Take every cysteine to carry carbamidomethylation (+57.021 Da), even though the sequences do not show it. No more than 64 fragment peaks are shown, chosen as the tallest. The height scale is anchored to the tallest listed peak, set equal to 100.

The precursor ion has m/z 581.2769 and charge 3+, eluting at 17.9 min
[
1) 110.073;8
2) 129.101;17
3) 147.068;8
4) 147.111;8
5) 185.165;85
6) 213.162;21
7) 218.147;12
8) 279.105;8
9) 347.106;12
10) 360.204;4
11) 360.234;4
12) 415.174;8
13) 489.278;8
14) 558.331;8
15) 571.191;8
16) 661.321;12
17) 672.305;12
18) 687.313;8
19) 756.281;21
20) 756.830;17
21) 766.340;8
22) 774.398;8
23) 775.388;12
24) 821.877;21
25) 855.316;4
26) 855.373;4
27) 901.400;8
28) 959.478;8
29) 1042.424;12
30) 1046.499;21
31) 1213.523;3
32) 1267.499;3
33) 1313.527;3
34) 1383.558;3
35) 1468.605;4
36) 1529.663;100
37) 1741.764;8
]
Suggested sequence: VIGECHSGQIGDEAAAK
ID confidence: almost certain
Calculated mass: 1740.8101 Da
Precursor error: -0.7 ppm
Matched intensity: 67%
Bond coverage: 9 of 16
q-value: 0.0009
Protein match: Proteasome adapter and scaffold protein ECM29 (LOC101497912, A0A1S3DZP2)
Organism: Cicer arietinum
Precursor neutral mass: 1740.809 Da
Residues the ladder does not order: G3-E4, C5-H6, G8-Q9, G11-A15
Fragment assignments: y15 (1529.66) | a2 (185.17) | b2 (213.16) | y16^2+ (821.88) | y11 (1046.50) | y1-H2O (129.10) | y15-NH3^2+ (756.83) | y2 (218.15) | y7 (661.32) | y13^2+ (672.31) | y10 (959.48) | H immonium (110.07) | y1 (147.11) | y8 (774.40)

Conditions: Sample organism: Cicer arietinum. Phosphoproteome study of chickpea seeds across three sequential developmental phases (nutrient synthesis, accumulation and utilization), spanning the photoheterotrophic developing seed to mature and germinating seeds. TiO2-enriched phosphopeptides from each phase were analysed in triplicate. Enzyme: trypsin. The spectra were recorded on TripleTOF 6600.